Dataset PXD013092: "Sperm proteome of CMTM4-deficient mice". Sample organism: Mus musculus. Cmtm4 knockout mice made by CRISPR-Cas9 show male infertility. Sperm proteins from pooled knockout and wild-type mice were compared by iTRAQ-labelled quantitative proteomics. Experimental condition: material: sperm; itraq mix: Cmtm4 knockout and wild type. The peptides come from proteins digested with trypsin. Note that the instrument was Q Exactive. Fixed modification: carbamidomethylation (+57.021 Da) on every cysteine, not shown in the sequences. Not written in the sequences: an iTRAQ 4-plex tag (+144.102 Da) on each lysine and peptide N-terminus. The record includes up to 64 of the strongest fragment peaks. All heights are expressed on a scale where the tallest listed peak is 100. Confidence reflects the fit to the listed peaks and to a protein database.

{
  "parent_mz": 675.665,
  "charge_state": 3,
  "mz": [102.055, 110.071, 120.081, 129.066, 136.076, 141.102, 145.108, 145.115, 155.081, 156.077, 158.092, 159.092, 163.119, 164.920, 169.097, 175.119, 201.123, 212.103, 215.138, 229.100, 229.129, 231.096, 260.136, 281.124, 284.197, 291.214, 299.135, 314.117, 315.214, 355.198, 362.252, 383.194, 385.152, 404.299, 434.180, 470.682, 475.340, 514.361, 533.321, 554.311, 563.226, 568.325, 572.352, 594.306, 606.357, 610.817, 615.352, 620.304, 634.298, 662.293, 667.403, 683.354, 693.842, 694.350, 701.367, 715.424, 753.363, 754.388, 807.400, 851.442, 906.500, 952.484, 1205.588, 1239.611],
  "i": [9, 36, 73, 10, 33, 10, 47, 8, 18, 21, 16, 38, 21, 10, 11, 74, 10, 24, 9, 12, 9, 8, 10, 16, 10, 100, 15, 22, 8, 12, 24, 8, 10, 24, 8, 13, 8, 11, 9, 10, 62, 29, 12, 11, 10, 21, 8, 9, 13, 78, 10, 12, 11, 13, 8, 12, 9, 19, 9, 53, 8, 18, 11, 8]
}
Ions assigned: 175.119 -> y1, 568.325 -> y4, 683.354 -> y5, 754.388 -> y6, 851.442 -> y7, 952.484 -> y8, 434.180 -> b2, 563.226 -> b3, 662.293 -> b4, 158.092 -> y1-NH3, 634.298 -> a4, 281.124 -> internal PNS-H2O, 299.135 -> internal PNS, 383.194 -> internal PADV, 102.055 -> imm. E, 120.081 -> imm. F, 145.108 -> intact tag
Candidate: ECEVPNSLTPADVFFR
Reliability: 99%
Mods: only the fixed ones
Theoretical neutral mass: 2023.9795 Da
Matched intensity: 43%
Backbone bonds with an ion: 9 of 15
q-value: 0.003
Stretches of unproven order: E1-C2, P5-L8, V13-F15